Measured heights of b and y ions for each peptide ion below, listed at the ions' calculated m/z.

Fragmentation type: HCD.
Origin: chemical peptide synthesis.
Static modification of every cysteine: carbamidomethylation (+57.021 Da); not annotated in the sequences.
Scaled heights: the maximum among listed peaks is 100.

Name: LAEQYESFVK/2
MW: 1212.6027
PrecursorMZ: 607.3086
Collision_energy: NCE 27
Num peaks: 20
147.113 25 y_1
185.128 90 b_2
246.181 11 y_2
314.171 23 b_3
386.697 5 y_6 2+
393.250 11 y_3
442.230 14 b_4
450.727 7 y_7 2+
480.282 38 y_4
515.248 15 y_8 2+
550.767 8 y_9 2+
605.293 5 b_5
609.324 40 y_5
734.336 3 b_6
772.388 90 y_6
821.368 2 b_7
900.446 60 y_7
1029.489 100 y_8
1067.504 2 b_9
1100.526 53 y_9

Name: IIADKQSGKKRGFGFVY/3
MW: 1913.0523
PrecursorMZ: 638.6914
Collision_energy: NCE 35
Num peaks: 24
182.081 100 y_1
227.175 56 b_2
281.150 20 y_2
298.213 7 b_3
413.239 6 b_4
485.239 2 y_4
541.334 2 b_5
579.825 1 y_10 2+
623.341 2 y_11 2+
687.370 10 y_12 2+
743.928 9 b_14 2+
751.417 31 y_13 2+
756.425 1 b_7
808.931 17 y_14 2+
817.462 39 b_15 2+
844.449 75 y_15 2+
845.430 16 y_7
866.996 14 b_16 2+
900.991 21 y_16 2+
973.525 7 y_8
1101.620 2 y_9
1158.642 9 y_10
1245.674 19 y_11
1373.732 9 y_12

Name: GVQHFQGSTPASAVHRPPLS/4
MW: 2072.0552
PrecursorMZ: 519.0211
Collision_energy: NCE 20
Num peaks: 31
106.050 2 y_1
110.071 3 Imm-H
157.097 18 b_2
219.134 1 y_2
349.174 7 b_6 2+
353.703 2 y_6 2+
377.685 3 b_7 2+
377.880 25 y_11 3+
411.563 4 y_12 3+
413.239 3 y_4
421.201 4 b_8 2+
471.725 7 b_9 2+
482.272 5 y_9 2+
502.248 2 b_15 3+
517.791 4 y_10 2+
551.290 2 y_16 3+
566.317 100 y_11 2+
569.341 2 y_5
596.976 9 y_17 3+
599.286 2 b_12 2+
616.841 16 y_12 2+
639.662 81 y_18 3+
660.357 8 y_13 2+
688.868 30 y_14 2+
697.342 4 b_6
752.897 2 y_15 2+
754.363 3 b_7
805.468 2 y_7
826.431 4 y_16 2+
841.395 4 b_8
942.443 5 b_9

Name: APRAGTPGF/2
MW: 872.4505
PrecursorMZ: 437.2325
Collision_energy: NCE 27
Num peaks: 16
166.086 30 y_1
169.097 2 b_2
223.108 3 y_2
277.656 2 b_6 2+
320.160 70 y_3
325.198 2 b_3
326.182 10 b_7 2+
354.693 10 b_8 2+
396.235 1 b_4
401.714 4 y_8 2+
421.208 2 y_4
453.257 3 b_5
554.305 100 b_6
705.368 3 y_7
708.379 51 b_8
802.421 3 y_8